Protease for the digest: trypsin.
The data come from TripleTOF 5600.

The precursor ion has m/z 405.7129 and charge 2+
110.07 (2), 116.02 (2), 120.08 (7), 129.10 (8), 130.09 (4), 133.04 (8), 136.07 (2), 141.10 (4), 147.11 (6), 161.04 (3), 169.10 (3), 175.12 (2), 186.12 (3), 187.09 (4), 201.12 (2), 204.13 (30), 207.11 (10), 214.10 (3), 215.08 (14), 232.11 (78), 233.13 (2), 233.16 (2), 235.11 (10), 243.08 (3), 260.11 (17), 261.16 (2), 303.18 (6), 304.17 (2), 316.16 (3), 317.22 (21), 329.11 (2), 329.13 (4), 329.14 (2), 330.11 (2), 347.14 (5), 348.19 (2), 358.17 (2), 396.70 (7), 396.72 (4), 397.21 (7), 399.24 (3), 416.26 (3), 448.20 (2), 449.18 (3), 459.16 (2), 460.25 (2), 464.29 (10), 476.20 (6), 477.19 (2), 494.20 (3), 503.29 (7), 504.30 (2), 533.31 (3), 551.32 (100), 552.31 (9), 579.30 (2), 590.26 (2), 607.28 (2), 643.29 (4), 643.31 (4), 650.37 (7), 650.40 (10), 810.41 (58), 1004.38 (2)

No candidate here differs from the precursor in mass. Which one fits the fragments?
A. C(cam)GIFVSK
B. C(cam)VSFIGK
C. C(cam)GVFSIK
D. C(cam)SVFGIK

C(cam)VSFIGK, labeled B.

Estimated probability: 99%
Ion assignments: 120.08 [imm. F] | 130.09 [y1-NH3] | 133.04 [a1] | 147.11 [y1] | 186.12 [y2-H2O] | 204.13 [y2] | 207.11 [int SF-CO] | 232.11 [a2] | 235.11 [int SF] | 260.11 [b2] | 317.22 [y3] | 329.13 [b3-H2O] | 347.14 [b3] | 396.70 [prec-H2O(2+)] | 397.21 [prec-NH3(2+)] | 464.29 [y4] | 476.20 [b4-H2O] | 494.20 [b4] | 533.31 [y5-H2O] | 551.32 [y5] | 607.28 [b5] | 650.40 [y6] | 810.41 [prec]